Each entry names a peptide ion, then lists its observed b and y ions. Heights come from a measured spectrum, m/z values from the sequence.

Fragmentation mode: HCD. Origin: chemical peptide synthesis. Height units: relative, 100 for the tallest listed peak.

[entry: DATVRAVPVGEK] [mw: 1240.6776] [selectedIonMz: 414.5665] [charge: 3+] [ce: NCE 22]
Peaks
mz: 147.113, h: 1, label: y1+;
mz: 187.071, h: 16, label: b2+;
mz: 265.153, h: 28, label: y5++;
mz: 272.148, h: 2, label: b5++;
mz: 307.666, h: 9, label: b6++;
mz: 333.177, h: 6, label: y3+;
mz: 357.201, h: 2, label: b7++;
mz: 428.256, h: 6, label: y8++;
mz: 432.245, h: 2, label: y4+;
mz: 477.790, h: 15, label: y9++;
mz: 528.314, h: 100, label: y10++;
mz: 529.298, h: 63, label: y5+;
mz: 563.833, h: 8, label: y11++;
mz: 614.326, h: 18, label: b6+;
mz: 713.394, h: 11, label: b7+
//

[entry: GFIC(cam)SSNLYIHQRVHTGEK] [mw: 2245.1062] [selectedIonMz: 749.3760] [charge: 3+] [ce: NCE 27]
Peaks
mz: 147.113, h: 3, label: y1+;
mz: 205.097, h: 12, label: b2+;
mz: 318.181, h: 9, label: b3+;
mz: 434.225, h: 4, label: y4+;
mz: 571.283, h: 2, label: y5+;
mz: 684.363, h: 6, label: y11++;
mz: 740.905, h: 5, label: y12++;
mz: 797.926, h: 7, label: y13++;
mz: 841.442, h: 17, label: y14++;
mz: 884.958, h: 63, label: y15++;
mz: 964.973, h: 100, label: y16++;
mz: 1021.515, h: 30, label: y17++;
mz: 1367.718, h: 3, label: y11+
//

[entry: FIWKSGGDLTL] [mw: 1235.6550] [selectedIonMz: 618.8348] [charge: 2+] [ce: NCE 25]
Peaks
mz: 132.102, h: 29, label: y1+;
mz: 233.150, h: 42, label: y2+;
mz: 261.160, h: 67, label: b2+;
mz: 346.234, h: 2, label: y3+;
mz: 446.222, h: 8, label: b8++;
mz: 447.239, h: 9, label: b3+;
mz: 461.261, h: 1, label: y4+;
mz: 488.759, h: 23, label: y9++;
mz: 502.764, h: 19, label: b9++;
mz: 518.282, h: 1, label: y5+;
mz: 545.301, h: 4, label: y10++;
mz: 553.287, h: 59, label: b10++;
mz: 575.334, h: 4, label: b4+;
mz: 662.336, h: 9, label: y7+;
mz: 719.388, h: 2, label: b6+;
mz: 776.409, h: 2, label: b7+;
mz: 790.430, h: 15, label: y8+;
mz: 891.436, h: 27, label: b8+;
mz: 976.510, h: 100, label: y9+;
mz: 1004.520, h: 60, label: b9+;
mz: 1089.594, h: 3, label: y10+;
mz: 1105.568, h: 17, label: b10+
//